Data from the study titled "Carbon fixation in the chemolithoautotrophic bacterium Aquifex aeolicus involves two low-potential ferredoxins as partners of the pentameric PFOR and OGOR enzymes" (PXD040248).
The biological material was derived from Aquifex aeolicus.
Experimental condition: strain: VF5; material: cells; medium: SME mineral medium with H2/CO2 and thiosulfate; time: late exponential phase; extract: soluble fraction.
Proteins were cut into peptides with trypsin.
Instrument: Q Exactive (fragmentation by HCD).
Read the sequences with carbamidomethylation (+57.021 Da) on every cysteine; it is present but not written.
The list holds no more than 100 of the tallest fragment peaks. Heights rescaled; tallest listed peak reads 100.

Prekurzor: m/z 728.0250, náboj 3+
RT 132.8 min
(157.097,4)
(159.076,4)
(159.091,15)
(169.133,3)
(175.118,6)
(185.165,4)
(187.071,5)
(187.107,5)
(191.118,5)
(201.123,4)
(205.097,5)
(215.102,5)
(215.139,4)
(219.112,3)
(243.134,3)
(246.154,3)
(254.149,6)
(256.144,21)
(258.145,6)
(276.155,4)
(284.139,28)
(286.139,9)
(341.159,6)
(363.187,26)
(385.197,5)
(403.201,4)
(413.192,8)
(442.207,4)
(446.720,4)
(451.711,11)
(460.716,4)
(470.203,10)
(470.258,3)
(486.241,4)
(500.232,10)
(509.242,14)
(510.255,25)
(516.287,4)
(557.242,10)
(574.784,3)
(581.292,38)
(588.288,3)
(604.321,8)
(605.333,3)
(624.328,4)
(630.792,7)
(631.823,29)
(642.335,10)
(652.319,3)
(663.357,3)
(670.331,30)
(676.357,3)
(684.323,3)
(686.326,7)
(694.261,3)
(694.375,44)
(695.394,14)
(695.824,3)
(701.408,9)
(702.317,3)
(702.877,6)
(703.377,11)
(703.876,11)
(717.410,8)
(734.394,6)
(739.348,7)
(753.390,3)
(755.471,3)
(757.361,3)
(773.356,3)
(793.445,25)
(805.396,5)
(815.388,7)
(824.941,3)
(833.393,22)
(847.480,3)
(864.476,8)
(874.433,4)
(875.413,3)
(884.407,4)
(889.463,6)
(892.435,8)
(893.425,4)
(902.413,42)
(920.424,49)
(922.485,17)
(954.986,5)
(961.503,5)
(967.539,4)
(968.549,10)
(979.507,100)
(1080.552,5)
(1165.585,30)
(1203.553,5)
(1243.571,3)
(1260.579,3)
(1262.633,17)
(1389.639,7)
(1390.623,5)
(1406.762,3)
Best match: FAGHSGIYSPWGEVLAFSEK - 0.99
Modified residues: none; Formula: C103H144N24O29; Error: +0.0 ppm; Bond coverage: 15 of 19; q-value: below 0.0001; Source protein: CN hydrolase domain-containing protein (aq_103, O66508); Protein positions: 200-219; Order taken from the database: F1-A2, G3-H4, S5-G6, E19-K20
Ions assigned:
159.076,int. GE-CO
159.091,imm. W
187.071,int. GE
191.118,a2
219.112,b2
256.144,int. PW-CO
258.145,y2-H2O
276.155,y2
284.139,int. PW
286.139,int. GEV
341.159,int. PWG
363.187,y3
385.197,a4
413.192,b4
451.711,b9-H2O^2+
460.716,b9^2+
470.203,int. PWGE
509.242,b10^2+
510.255,y4
557.242,b6
574.784,y10-NH3^2+
581.292,y5
630.792,b12^2+
631.823,y11^2+
642.335,a7
652.319,b7-H2O
670.331,b7
694.375,y6
793.445,y7
805.396,a8
815.388,b8-H2O
833.393,b8
892.435,a9
902.413,b9-H2O
920.424,b9
922.485,y8
961.503,y9-H2O
979.507,y9
1165.585,y10
1203.553,b11
1260.579,b12
1262.633,y11